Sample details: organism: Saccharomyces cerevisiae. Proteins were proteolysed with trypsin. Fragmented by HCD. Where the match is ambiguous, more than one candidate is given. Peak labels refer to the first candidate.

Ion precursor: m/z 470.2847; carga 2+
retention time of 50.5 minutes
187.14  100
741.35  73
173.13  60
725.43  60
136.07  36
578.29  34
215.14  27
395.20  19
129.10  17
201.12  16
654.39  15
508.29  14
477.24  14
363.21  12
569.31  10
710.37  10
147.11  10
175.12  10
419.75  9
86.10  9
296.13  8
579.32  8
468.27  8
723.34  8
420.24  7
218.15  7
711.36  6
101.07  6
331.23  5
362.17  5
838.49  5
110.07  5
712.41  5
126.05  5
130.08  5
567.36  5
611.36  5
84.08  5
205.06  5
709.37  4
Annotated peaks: 84.08 imm. K-NH3; 86.10 imm. L/I; 110.07 imm. H; 129.10 y1-H2O; 130.08 y1-NH3; 147.11 y1; 187.14 a2; 201.12 y2-NH3; 215.14 b2; 218.15 y2; 296.13 ASH internal; 331.23 y3; 363.21 y7^2; 395.20 ASHV internal; 419.75 y8^2; 567.36 y5; 654.39 y6; 725.43 y7; 838.49 y8
Peptide: TLASHVIAK
Confidence in the match: almost certain
Theoretical neutral mass: 938.5549 Da
Error: -0.1 ppm
Residues whose order the peaks leave open: H5-V6